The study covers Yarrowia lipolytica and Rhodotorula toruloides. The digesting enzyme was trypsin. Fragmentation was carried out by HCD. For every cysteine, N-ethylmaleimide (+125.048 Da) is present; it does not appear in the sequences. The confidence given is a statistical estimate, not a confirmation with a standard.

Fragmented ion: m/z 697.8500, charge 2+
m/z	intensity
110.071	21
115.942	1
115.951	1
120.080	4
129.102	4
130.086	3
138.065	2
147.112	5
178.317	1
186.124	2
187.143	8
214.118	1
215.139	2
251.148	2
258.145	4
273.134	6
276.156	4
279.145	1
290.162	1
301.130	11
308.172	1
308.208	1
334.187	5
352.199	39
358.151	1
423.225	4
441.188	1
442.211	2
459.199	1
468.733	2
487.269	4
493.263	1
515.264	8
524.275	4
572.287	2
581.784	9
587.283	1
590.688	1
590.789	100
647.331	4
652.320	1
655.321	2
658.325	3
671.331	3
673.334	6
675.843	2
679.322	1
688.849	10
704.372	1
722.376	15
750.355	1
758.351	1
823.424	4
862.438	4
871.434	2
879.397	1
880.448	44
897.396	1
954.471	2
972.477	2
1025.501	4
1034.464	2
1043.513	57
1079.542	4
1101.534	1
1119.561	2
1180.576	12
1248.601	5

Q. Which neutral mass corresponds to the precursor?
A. 1393.685 Da, where the mass equals 2 times (m/z − 1.00728).

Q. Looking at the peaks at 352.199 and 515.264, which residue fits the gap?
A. Here the gap is 163.065, a match for tyrosine (Y) with its residue mass of 163.063.

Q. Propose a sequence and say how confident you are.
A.
- TLHYGTPTTFEK, probability 0.99

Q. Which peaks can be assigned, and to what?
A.
- 110.07: immonium H
- 120.08: immonium F
- 129.10: y1-H2O
- 130.09: y1-NH3
- 147.11: y1
- 187.14: a2
- 215.14: b2
- 258.15: y2-H2O
- 273.13: HY-CO internal
- 276.16: y2
- 301.13: HY internal
- 334.19: b3-H2O
- 352.20: b3
- 358.15: HYG internal
- 423.23: y3
- 459.20: HYGT internal
- 487.27: a4
- 515.26: b4
- 524.28: y4
- 572.29: b5
- 581.78: y10-H2O++
- 590.79: y10++
- 647.33: y11++
- 655.32: b6-H2O
- 673.33: b6
- 688.85: precursor-H2O++
- 704.37: y6-H2O
- 722.38: y6
- 823.42: y7
- 862.44: y8-H2O
- 871.43: b8
- 880.45: y8
- 954.47: b9-H2O
- 972.48: b9
- 1025.50: y9-H2O
- 1043.51: y9
- 1101.53: b10-H2O
- 1119.56: b10
- 1180.58: y10
- 1248.60: b11

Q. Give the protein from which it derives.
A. Creatinase/aminopeptidase (AAT19DRAFT_9594, A0A2T0A2N5, Rhodotorula toruloides), residues 477 to 488 (other genes whose proteins hold it: 2).

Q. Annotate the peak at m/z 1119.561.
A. What appears at m/z 1119.561 is b10, namely the first 10 residues (TLHYGTPTTF), charge 1+.

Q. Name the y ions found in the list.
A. y1, y2, y3, y4, y6, y7, y8, y9, y10 and y11.

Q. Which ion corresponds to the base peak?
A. m/z 590.789 corresponds to y10++, i.e. the last 10 residues (HYGTPTTFEK), charge 2+.